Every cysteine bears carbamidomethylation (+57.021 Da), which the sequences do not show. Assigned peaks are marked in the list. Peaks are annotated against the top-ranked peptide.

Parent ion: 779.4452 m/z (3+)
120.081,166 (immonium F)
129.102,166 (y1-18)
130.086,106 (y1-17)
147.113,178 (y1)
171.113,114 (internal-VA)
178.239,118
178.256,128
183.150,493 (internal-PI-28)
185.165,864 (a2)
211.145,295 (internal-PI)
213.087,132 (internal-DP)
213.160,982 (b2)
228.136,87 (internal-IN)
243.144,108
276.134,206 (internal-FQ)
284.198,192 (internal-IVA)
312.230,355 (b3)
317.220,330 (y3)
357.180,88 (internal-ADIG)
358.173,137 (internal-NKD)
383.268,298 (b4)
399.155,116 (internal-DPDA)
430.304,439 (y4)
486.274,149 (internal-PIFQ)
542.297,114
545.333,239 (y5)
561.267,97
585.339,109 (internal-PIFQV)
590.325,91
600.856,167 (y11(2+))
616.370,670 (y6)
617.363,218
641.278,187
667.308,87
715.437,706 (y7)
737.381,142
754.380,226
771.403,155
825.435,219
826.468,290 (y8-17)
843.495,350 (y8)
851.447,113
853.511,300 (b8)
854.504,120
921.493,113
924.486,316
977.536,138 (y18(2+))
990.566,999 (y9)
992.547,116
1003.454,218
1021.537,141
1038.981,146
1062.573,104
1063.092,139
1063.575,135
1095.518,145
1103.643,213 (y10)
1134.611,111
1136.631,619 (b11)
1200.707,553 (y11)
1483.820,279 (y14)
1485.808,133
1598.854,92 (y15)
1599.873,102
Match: VIVAINKDPDAPIFQVADIGLK
Reliability: high
Elemental formula: C108H178N26O31; Precursor error: -0.6 ppm; Share of listed intensity explained: 74%; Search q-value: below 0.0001; Species: Caenorhabditis elegans; Residues the ladder does not order: V1-I2, I5-K7, P9-A11, G20-L21

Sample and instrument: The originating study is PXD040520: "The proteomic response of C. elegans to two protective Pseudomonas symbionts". The sample material stems from Caenorhabditis elegans. The sample was digested using trypsin. The spectra come from Orbitrap Fusion Lumos, and fragmentation was by HCD.